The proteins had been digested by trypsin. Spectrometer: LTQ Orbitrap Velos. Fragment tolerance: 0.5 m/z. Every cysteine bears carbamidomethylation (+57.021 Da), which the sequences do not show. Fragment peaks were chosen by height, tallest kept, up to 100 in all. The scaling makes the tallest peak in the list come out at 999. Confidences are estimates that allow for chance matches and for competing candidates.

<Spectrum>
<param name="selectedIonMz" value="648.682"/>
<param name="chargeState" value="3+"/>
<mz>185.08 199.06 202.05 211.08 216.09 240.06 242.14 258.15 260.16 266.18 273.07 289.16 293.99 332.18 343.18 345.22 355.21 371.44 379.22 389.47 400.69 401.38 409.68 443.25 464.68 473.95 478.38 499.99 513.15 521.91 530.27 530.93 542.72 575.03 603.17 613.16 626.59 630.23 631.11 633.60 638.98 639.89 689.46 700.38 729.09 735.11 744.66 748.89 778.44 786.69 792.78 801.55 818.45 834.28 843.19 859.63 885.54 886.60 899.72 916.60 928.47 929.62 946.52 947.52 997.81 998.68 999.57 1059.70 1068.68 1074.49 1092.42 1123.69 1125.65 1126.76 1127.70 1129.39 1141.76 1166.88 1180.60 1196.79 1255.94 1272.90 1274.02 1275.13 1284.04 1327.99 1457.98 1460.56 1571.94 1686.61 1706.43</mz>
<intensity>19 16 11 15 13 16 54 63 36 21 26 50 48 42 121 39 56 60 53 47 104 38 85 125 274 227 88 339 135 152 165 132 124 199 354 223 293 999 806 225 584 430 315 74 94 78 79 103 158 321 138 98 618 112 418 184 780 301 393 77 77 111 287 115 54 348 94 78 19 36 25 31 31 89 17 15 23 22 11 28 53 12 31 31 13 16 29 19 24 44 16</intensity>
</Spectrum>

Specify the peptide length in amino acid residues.
Residues: 17.

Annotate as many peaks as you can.
260.16 y2
689.46 y6
345.22 y6++
818.45 y7
409.68 y7++
946.52 y8
473.95 y8++
1059.70 y9
530.27 y9++
885.54 b8
443.25 b8++
998.68 b9
499.99 b9++
1126.76 b10
729.09 b13++
1571.94 b14
786.69 b14++
843.19 b15++
899.72 b16++
801.55 y7-NH3
928.47 y8-H2O
1141.76 y10-NH3
886.60 b8 isotope
947.52 y8 isotope
999.57 b9 isotope
1127.70 b10 isotope

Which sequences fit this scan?
LPFGEIEVLQENSDLIK
Confidence: 99%
Not ruled out: none close

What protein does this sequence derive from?
Uncharacterized protein (POPTR_004G226700v4, A0ACC0T6P5, Populus trichocarpa), residues 1023 to 1039 (other genes whose proteins hold it: 2).

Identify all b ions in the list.
b8, b9, b10, b13, b14, b15 and b16.

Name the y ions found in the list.
y2, y6, y7, y8 and y9.

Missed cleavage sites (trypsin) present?
Missed sites: 0.